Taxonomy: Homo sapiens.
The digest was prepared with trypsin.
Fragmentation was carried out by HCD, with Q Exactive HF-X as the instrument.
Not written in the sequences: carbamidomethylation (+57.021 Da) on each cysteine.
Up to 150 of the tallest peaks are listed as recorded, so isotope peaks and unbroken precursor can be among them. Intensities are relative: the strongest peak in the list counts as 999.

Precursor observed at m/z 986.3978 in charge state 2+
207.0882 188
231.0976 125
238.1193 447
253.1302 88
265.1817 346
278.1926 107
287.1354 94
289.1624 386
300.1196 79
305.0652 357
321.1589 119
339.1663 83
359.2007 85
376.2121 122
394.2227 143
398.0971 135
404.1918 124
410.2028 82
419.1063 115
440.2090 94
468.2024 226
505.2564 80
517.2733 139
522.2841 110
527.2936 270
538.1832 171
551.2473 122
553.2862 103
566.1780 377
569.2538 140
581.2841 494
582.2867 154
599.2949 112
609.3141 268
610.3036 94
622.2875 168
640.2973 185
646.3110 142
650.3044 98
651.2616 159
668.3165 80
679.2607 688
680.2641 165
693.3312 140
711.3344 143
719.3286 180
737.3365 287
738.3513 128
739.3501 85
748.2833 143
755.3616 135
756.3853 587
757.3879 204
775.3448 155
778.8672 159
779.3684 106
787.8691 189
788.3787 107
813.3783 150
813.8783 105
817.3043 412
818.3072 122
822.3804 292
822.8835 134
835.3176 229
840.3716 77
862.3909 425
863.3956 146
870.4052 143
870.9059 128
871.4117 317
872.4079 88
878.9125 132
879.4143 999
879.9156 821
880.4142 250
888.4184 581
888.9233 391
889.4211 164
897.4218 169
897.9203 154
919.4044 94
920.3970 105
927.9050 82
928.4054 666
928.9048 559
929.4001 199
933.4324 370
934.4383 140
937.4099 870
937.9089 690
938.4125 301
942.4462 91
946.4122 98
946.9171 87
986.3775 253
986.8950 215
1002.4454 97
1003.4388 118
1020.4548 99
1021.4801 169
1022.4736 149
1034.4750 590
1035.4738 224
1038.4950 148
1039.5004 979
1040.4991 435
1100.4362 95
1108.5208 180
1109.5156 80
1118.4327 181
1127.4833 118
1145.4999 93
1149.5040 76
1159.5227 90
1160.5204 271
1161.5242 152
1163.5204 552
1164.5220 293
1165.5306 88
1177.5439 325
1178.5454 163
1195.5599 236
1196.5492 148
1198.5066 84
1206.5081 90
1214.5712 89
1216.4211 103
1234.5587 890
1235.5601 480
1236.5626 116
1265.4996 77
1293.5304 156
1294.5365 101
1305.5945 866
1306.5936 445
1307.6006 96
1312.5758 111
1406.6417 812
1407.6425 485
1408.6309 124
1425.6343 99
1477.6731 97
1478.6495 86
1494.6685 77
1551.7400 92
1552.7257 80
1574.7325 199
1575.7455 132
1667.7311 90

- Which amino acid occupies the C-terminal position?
  Lysine, written K.

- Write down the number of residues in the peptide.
  17 residues in total.

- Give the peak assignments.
  265.1817 is y2, 394.2227 is y3, 522.2841 is y4, 609.3141 is y5, 756.3853 is y6, 871.4117 is y7, 942.4462 is y8, 1039.5004 is y9, 1206.5081 is y10, 1293.5304 is y11, 1667.7311 is y15, 305.0652 is b2, 419.1063 is b4, 566.1780 is b5, 679.2607 is b6, 1216.4211 is b11, 376.2121 is y3-18, 505.2564 is y4-17, 1021.4801 is y9-18, 1108.5208 is y10-98, 1195.5599 is y11-98, 207.0882 is b2-98, 468.2024 is b5-98, 581.2841 is b6-98, 668.3165 is b7-98, 748.2833 is b7-18, 835.3176 is b8-98, 1118.4327 is b11-98, 1265.4996 is b12-98, 538.1832 is a5, 937.4099 is prec-98^2, 582.2867 is b6-98 isotope, 680.2641 is b6 isotope, 757.3879 is y6 isotope, 872.4079 is y7 isotope, 937.9089 is prec-98^2 isotope, 938.4125 is prec-98^2 2nd isotope, 1040.4991 is y9 isotope, 1109.5156 is y10-98 isotope, 1294.5365 is y11 isotope

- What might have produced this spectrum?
    HS(+79.97)GGFLSS(+79.97)PADFSQENK(+4.03) | 0.95
  HS(+79.97)GGFLS(+79.97)SPADFSQENK(+4.03) | 0.05
These differ only in where the modification sits.

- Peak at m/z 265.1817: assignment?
  The annotation at m/z 265.1817 is y2, which stands for the last 2 residues (NK), charge 1+.

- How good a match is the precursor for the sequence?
  The theoretical m/z is 986.3948, which gives an error of +3.0 ppm.